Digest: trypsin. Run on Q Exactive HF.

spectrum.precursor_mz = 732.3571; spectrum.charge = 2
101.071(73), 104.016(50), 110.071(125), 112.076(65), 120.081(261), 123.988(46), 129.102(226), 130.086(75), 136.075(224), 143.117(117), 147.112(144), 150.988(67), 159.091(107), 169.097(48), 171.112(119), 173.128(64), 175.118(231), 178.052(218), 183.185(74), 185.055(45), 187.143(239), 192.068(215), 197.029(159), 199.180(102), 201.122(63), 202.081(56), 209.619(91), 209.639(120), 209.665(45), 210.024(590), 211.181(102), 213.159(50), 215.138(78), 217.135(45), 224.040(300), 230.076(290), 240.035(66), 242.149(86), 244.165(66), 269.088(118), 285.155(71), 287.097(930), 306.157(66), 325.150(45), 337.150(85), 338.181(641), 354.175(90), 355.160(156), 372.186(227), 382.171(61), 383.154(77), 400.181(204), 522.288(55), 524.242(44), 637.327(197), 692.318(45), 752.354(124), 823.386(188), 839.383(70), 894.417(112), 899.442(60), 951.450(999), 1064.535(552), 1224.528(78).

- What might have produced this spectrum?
  DNGLIGAADLADYR
ID confidence: firm, 99%

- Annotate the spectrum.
  imm(Y) at 136.075, GL-CO internal at 143.117, GL internal at 171.112, y1 at 175.118, a2 at 202.081, b2 at 230.076, IGA internal at 242.149, b3-H2O at 269.088, NGL internal at 285.155, b3 at 287.097, y2 at 338.181, a4 at 372.186, b4-H2O at 382.171, b4-NH3 at 383.154, b4 at 400.181, y4 at 524.242, y5 at 637.327, y6 at 752.354, y7 at 823.386, y9 at 951.450, y10 at 1064.535

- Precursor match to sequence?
  Using the theoretical m/z of 732.3599, one obtains an error of -3.8 ppm.

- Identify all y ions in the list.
  y1, y2, y4, y5, y6, y7, y9 and y10.

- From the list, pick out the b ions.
  b2, b3 and b4.